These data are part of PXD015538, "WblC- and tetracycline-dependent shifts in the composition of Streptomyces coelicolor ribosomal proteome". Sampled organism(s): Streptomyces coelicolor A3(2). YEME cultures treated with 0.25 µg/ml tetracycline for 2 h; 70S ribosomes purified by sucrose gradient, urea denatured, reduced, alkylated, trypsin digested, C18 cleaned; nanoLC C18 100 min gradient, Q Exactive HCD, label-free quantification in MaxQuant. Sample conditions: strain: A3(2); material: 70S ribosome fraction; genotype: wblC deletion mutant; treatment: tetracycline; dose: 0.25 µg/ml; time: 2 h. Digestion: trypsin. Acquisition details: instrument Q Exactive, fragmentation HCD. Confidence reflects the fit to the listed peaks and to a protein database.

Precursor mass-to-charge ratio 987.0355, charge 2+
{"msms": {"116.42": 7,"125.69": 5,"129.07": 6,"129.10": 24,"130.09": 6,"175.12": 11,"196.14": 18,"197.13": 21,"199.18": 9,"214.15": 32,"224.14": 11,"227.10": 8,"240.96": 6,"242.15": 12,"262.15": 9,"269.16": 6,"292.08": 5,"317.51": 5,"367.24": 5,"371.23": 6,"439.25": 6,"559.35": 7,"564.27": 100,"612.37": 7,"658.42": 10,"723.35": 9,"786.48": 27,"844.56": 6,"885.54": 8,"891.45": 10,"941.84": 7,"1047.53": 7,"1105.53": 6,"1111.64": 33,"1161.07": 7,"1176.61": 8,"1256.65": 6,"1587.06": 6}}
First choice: IITGVAGSVQGVVLDPYER
Confidence: 0.90
PTMs: none | Molecular formula: C88H145N23O28 | Theoretical neutral mass: 1972.0629 Da | Precursor error: -3.3 ppm | Bonds covered: 5 of 18 | Species: Streptomyces coelicolor | Precursor neutral mass: 1972.056 Da | Order taken from the database: I1-G7, S8-Q10, G11-V12, V13-D15, P16-E18
Annotated peaks:
| m/z | ion |
|---|---|
| 564.27 | y4 |
| 175.12 | y1 |
| 891.45 | y7 |
| 199.18 | a2 |
| 1047.53 | y9 |
| 612.37 | b7 |
| 1256.65 | y11-H2O |
| 371.23 | int. ITGV |
| 367.24 | b4-H2O |